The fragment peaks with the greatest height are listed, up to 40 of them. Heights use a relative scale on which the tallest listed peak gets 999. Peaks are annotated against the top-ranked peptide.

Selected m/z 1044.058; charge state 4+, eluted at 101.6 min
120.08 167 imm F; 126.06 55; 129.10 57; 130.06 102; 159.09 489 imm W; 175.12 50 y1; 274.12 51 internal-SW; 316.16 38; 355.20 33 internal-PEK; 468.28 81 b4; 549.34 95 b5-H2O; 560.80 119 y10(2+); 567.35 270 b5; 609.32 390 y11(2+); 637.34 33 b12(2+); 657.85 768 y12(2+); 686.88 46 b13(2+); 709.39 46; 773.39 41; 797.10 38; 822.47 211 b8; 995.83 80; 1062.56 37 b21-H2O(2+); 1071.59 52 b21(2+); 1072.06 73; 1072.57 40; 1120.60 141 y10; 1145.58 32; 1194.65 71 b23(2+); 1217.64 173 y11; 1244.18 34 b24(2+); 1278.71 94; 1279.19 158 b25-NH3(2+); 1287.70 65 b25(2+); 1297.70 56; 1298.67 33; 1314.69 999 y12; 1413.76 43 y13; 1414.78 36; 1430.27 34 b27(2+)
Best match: LPEKVPSAPPQEVTLKPGN[Deamidated]GTVFVSWVPPPAENHNGIIR (75%)
Measured neutral mass: 4172.203 Da

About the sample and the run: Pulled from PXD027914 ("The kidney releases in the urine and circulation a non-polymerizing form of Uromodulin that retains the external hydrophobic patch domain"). This one is from Homo sapiens. Experimental condition: material: urine; method: Orbitrap Exploris 480, FAIMS 3 compensation voltages, 180 min gradient. Digested with trypsin. Fragmented by HCD.